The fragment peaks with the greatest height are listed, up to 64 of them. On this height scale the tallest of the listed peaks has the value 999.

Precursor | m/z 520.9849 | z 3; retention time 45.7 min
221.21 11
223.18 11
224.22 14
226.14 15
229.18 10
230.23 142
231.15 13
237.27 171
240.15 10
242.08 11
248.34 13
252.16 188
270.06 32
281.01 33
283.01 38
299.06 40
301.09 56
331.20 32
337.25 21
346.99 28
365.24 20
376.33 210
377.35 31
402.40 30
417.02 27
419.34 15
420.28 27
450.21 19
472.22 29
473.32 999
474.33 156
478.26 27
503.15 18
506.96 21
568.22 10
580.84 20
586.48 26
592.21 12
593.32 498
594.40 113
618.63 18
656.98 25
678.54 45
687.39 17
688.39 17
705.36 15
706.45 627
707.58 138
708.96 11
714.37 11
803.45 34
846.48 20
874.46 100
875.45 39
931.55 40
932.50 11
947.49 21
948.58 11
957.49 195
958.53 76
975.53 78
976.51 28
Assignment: (tmt)-TFDLPATIPK(tmt)
P(correct): 0.99
Formula: C68[13C]8H123N13[15N]2O19
Theoretical neutral mass: 1559.9329 Da
Error: -0.0 ppm
Cleavages seen: 8 of 9
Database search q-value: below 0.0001
Protein: Intercellular adhesion molecule 1 (Icam1, P13597)
Residues: 213-222
Stretches of unproven order: D3-L4
Matched peaks: 237.27 = y2++; 331.20 = b1+; 376.33 = y1+; 377.35 = y1+ isotope; 402.40 = b5++; 473.32 = y2+; 474.33 = y2+ isotope; 478.26 = b2+; 586.48 = y3+; 593.32 = b3+ or b9++; 706.45 = b4+; 707.58 = b4+ isotope; 803.45 = b5+; 874.46 = b6+; 875.45 = b6+ isotope; 957.49 = b7-H2O+; 958.53 = b7-H2O+ isotope; 975.53 = b7+; 976.51 = b7+ isotope

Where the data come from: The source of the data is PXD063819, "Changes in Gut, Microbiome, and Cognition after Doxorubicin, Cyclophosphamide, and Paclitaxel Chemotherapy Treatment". Species sampled: Mus musculus. Digest: trypsin. MS/MS acquired on Orbitrap Eclipse. MS2 resolution: low (0.5 m/z tolerance).